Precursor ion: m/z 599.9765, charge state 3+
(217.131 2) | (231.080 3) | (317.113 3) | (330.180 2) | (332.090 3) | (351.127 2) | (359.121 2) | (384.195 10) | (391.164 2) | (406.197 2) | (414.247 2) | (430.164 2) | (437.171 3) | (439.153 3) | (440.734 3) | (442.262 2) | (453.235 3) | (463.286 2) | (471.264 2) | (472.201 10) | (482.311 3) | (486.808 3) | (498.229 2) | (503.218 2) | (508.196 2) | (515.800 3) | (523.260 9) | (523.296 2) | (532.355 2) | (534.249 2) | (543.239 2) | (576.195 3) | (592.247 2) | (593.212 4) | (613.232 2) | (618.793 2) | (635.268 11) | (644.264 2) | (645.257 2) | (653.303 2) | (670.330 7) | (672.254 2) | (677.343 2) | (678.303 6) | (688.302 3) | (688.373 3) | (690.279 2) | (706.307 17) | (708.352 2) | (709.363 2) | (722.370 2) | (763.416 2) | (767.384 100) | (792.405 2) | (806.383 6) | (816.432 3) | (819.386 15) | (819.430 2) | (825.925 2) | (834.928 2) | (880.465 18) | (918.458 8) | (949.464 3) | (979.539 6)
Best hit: NDELYAIVLPFSNFR, confident, 99%
Elemental formula: C84H124N20O24 | Calculated monoisotopic mass: 1796.9097 Da | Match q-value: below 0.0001 | Organism: Flavobacterium johnsoniae | Stretches of unproven order: N1-E3, S12-R15
Peak assignments:
359.121 b3
384.195 y6^2
406.197 ELY internal
440.734 y7^2
472.201 b4
523.260 y4
635.268 b5
653.303 y5-NH3
670.330 y5
688.302 b6-H2O
706.307 b6
767.384 y6
819.386 b7
880.465 y7
918.458 b8
979.539 y8

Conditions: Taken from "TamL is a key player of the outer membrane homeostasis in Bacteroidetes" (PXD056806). The sample originates from Flavobacterium johnsoniae. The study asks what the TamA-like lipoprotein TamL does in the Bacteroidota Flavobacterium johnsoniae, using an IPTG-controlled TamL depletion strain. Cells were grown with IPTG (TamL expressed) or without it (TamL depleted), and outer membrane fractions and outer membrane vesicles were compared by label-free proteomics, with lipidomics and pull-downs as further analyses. Sample details: medium: CYE medium. Digestion of the proteins employed trypsin. Tandem mass spectra were obtained on timsTOF Pro.